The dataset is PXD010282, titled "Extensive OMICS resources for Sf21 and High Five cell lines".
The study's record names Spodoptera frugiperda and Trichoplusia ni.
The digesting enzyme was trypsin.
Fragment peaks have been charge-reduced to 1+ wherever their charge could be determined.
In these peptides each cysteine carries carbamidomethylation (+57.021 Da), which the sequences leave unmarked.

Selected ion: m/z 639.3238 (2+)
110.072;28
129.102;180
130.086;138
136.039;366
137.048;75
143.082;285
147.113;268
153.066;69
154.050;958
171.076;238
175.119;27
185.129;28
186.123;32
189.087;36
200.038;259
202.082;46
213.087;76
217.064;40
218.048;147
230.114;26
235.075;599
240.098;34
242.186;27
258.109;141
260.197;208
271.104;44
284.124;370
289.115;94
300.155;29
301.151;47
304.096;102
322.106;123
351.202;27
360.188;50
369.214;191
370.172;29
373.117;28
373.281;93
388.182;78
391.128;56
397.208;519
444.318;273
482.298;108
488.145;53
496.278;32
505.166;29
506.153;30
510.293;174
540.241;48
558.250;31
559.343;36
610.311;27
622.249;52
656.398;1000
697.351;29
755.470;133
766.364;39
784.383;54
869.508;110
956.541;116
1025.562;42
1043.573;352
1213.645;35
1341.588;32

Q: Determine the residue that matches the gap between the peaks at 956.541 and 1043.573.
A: Taking the difference yields 87.032, in agreement with serine (S), residue mass 87.032.

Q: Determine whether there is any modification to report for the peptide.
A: Yes, as follows: oxidation on M2.

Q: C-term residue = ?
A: The residue is lysine (K).

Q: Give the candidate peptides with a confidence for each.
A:
1. SM[+15.9949]SSNVPDALIK, probability 99%

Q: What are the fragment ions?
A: 656.398 y6 | 235.075 b2 | 397.208 int PDAL | 284.124 int PDA | 1043.573 y10 | 444.318 y4 | 147.113 y1 | 171.076 b2-CH4SO | 260.197 y2 | 129.102 y1-H2O | 510.293 int PDALI | 258.109 b3-CH4SO | 130.086 y1-NH3 | 755.470 y7 | 322.106 b3 | 956.541 y9 | 869.508 y8 | 304.096 b3-H2O | 289.115 int SSN | 373.281 y3 | 388.182 int SSNV | 213.087 int PD | 391.128 b4-H2O | 622.249 b6 | 301.151 int SNV | 202.082 int SN | 271.104 int SSN-H2O | 1025.562 y10-H2O | 217.064 b2-H2O | 559.343 y5 | 558.250 b6-CH4SO | 506.153 b5-NH3 | 300.155 int DAL | 505.166 b5-H2O | 185.129 int AL | 242.186 y2-H2O

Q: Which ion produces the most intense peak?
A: For m/z 656.398, the assignment is y6: the last 6 residues (PDALIK), charge 1+.

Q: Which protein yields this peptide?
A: non-specific serine/threonine protein kinase (LOC118271889, A0A9R0ET48, Spodoptera frugiperda), residues 287 to 298 (shared; other genes: 1).

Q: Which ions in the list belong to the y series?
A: y1, y2, y3, y4, y5, y6, y7, y8, y9 and y10.